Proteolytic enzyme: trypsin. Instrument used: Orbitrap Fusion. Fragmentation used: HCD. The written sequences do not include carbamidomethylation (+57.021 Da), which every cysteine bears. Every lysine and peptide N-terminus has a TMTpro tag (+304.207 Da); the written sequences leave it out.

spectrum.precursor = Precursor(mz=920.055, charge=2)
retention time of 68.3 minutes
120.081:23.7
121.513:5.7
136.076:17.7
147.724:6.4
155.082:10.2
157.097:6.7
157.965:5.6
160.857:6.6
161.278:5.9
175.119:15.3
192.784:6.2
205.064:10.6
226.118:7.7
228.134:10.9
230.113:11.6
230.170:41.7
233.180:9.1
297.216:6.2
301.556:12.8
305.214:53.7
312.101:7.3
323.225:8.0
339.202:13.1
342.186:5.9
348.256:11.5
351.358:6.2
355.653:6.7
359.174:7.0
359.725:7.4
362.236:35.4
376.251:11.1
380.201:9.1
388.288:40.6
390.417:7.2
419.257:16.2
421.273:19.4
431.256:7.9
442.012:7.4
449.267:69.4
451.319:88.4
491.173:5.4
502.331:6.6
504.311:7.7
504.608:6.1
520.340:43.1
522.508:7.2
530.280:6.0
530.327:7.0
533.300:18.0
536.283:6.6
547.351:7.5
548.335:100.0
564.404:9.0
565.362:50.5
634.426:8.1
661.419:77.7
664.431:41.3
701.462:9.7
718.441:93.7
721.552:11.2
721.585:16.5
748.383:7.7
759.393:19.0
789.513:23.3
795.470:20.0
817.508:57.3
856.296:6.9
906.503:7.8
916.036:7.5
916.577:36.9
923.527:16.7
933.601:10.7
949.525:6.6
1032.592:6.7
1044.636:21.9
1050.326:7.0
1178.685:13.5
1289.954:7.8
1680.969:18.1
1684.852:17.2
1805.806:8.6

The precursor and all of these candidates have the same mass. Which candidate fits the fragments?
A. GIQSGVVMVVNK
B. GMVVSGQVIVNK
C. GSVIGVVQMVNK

C
The b and y ions that match come to 4 for A, 4 for B and 14 for C.

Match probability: 99%
Peaks accounted for: 451.319 (y1), 565.362 (y2), 664.431 (y3), 795.470 (y4), 923.527 (y5), 1178.685 (y8), 362.236 (b1), 449.267 (b2), 548.335 (b3), 661.419 (b4), 718.441 (b5), 817.508 (b6), 916.577 (b7), 1044.636 (b8), 547.351 (y2-18), 906.503 (y5-17), 431.256 (b2-18), 530.327 (b3-18), 421.273 (a2), 520.340 (a3), 789.513 (a6), 157.097 (GV internal), 228.134 (VQ internal), 359.174 (VQM internal), 305.214 (whole tag)